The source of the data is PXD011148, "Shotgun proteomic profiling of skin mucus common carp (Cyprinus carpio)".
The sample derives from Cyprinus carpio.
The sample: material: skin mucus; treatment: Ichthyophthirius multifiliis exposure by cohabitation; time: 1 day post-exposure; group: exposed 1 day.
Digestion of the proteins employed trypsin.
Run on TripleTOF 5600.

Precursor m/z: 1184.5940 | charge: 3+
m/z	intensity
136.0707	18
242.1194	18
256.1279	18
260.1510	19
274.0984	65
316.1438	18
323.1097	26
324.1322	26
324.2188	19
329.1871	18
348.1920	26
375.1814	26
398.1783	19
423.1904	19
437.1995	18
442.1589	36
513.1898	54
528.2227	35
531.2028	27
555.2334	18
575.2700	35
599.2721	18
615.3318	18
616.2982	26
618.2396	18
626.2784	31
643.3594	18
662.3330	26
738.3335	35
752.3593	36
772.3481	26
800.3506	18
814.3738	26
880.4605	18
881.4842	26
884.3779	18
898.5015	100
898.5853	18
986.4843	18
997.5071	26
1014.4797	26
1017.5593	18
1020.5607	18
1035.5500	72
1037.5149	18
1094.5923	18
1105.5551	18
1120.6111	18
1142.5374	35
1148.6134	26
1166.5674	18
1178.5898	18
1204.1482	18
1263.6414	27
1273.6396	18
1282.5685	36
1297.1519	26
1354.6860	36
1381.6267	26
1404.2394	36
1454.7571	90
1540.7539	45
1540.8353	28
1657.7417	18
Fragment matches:
575.2700 y5
898.5015 y8
1035.5500 y9
1540.7539 y13
1204.1482 y21 2+
1297.1519 y23 2+
1354.6860 y24 2+
1404.2394 y25 2+
1454.7571 y26 2+
274.0984 b3
531.2028 b6
1282.5685 b13
1381.6267 b14
1657.7417 b16
881.4842 y8-NH3
1017.5593 y9-H2O
442.1589 b5-H2O
513.1898 b6-H2O
626.2784 b7-H2O
997.5071 b20-H2O 2+
1178.5898 parent-H2O 3+
324.1322 internal GEH
348.1920 internal YLA
Suggested sequence: TGDADAITVDGEHVYLAGLINYDLHPIIAENNK
Certainty: highly likely
Modifications: none
Molecular formula: C157H243N41O53
Mass error: +0.6 ppm
Explained intensity: 50%
Cleavages seen: 14 of 32
Observed mass: 3550.760 Da